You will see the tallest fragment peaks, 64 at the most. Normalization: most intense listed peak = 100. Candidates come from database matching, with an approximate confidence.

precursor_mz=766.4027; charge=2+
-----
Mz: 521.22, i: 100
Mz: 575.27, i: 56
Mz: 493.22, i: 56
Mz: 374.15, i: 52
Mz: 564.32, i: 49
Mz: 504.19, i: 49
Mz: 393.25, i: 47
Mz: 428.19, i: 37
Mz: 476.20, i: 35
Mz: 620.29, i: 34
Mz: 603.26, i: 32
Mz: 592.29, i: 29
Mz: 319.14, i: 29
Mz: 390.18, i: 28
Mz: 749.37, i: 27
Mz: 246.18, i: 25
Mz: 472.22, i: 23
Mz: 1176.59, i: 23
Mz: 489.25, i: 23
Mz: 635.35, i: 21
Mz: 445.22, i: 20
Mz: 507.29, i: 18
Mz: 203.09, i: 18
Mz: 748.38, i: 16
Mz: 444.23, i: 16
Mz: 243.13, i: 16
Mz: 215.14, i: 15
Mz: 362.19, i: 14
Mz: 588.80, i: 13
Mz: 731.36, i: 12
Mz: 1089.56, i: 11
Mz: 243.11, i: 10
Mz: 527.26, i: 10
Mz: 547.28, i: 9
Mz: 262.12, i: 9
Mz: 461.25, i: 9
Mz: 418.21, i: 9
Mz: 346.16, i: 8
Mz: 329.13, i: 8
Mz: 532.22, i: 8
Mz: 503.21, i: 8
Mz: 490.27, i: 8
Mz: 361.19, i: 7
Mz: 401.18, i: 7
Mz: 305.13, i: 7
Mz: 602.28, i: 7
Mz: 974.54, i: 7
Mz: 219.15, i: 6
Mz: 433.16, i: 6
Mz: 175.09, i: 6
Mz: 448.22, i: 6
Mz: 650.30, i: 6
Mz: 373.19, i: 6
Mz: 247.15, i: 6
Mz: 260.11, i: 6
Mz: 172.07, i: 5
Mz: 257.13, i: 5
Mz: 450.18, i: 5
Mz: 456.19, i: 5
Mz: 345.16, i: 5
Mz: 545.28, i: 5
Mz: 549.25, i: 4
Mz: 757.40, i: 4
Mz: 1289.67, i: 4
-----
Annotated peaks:
1089.56	y10
545.28	y10^2
1176.59	y11 +S
588.80	y11^2
1289.67	y12 +I
243.13	b2 +EL
215.14	a2
757.40	precursor-18^2
Proposed peptide: ELISN(deam)GSDALDKIR (confidence 45%)
Measured neutral mass: 1530.791 Da

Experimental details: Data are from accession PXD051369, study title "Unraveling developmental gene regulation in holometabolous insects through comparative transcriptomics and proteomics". Organism of origin: Bombyx mori. The sample: material: whole animal; time: pupa, day 3 post-pupation; stage: pupa. For digestion, trypsin was used. For these measurements the instrument was Orbitrap Exploris 480 and fragmentation was done by HCD.